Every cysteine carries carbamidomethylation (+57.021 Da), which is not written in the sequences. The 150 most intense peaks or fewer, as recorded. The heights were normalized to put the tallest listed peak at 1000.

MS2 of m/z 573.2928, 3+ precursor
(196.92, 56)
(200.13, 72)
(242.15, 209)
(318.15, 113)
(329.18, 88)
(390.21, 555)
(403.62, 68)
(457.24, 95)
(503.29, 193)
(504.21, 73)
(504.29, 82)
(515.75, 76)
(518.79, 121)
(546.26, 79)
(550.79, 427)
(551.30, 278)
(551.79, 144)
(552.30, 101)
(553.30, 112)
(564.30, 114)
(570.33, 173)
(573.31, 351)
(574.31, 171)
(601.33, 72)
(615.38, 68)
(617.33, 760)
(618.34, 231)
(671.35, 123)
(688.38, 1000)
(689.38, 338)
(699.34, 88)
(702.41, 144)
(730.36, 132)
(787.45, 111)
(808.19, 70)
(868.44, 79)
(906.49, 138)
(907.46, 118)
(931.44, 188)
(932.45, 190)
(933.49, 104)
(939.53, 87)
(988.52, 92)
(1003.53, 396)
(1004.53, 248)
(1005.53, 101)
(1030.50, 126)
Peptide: LQSQLCSNVANISQR - 99%
PTMs: only the fixed ones; Molecular formula: C69H120N24O25S; Calculated mass: 1716.8577 Da; Precursor mass error: -0.7 ppm; Bond coverage: 10 of 14; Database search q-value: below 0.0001; From protein: Aminotransferase (FEAC_05990, A0A0D8FWK7); Residues: 267-281; Organism: Ferrimicrobium acidiphilum; Neutral mass: 1716.857 Da; Order taken from the database: L1-Q2, S7-N8, S13-R15
Ion assignments: 242.15 b2 | 329.18 b3 | 390.21 y3 | 457.24 b4 | 503.29 y4 | 553.30 b5-NH3 | 570.33 b5 | 617.33 y5 | 618.34 y5 iso1 | 671.35 y6-NH3 | 688.38 y6 | 689.38 y6 iso1 | 730.36 b6 | 787.45 y7 | 931.44 b8 | 988.52 y9 | 1030.50 b9
Likely co-fragmented peptide: M[Oxidation]AVLDAPPGM[Oxidation]SVQQIK, charge 3, m/z 572.96; its peaks: 318.15 b3 | 546.26 b5 | 702.41 y6 | 1003.53 y9

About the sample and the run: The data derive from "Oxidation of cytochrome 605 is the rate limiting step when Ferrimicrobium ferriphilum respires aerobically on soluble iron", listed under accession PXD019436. Sample species: Ferrimicrobium acidiphilum DSM 19497. Conditions of this sample: strain: DSM 19497; material: cells. Cleaved with trypsin. MS2 spectra: HCD, acquired on Orbitrap Fusion.